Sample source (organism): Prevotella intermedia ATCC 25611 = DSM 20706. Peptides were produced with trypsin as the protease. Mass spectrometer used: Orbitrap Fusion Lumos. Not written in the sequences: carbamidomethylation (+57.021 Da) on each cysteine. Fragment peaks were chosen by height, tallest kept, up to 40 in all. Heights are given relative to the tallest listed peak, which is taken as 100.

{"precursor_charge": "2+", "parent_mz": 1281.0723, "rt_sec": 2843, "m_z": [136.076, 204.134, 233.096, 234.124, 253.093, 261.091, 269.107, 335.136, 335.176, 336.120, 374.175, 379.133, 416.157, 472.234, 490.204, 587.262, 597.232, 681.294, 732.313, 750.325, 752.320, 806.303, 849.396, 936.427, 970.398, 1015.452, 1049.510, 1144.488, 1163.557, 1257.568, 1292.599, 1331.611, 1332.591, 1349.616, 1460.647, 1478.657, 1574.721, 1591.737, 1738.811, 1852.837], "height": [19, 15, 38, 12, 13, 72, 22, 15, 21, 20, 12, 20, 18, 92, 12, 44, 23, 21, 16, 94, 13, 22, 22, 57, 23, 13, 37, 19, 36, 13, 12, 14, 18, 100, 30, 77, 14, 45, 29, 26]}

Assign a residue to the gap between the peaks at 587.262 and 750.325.
Subtraction gives 163.063, which matches the residue mass of tyrosine (Y) (163.063).

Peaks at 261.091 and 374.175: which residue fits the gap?
The separation is 113.084, consistent with leucine or isoleucine (L/I) at residue mass 113.084.

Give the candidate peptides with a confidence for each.
1. MELDGYNFIEGENLSVYDHMGK | very strong, 99%

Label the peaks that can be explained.
136.076 = immonium Y, 204.134 = y(2), 233.096 = a(2), 253.093 = DH internal, 261.091 = b(2), 269.107 = HM internal, 335.136 = GYN internal, 335.176 = y(3), 336.120 = DGY internal, 374.175 = b(3), 416.157 = YDH internal, 472.234 = y(4), 587.262 = y(5), 732.313 = y(6)-H2O, 750.325 = y(6), 806.303 = b(7)-NH3, 849.396 = y(7), 936.427 = y(8), 970.398 = b(8), 1049.510 = y(9), 1163.557 = y(10), 1292.599 = y(11), 1331.611 = y(12)-H2O, 1332.591 = y(12)-NH3, 1349.616 = y(12), 1460.647 = y(13)-H2O, 1478.657 = y(13), 1574.721 = y(14)-NH3, 1591.737 = y(14), 1738.811 = y(15)

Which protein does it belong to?
Elongation factor Ts (tsf, A0A0S3UL75), residues 136 to 157.

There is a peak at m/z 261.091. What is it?
The ion b(2) gives the peak at m/z 261.091; it corresponds to the first 2 residues (ME), charge 1+.

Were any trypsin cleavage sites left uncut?
None were missed.

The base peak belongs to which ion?
m/z 1349.616 is due to y(12), that is, the last 12 residues (GENLSVYDHMGK), charge 1+.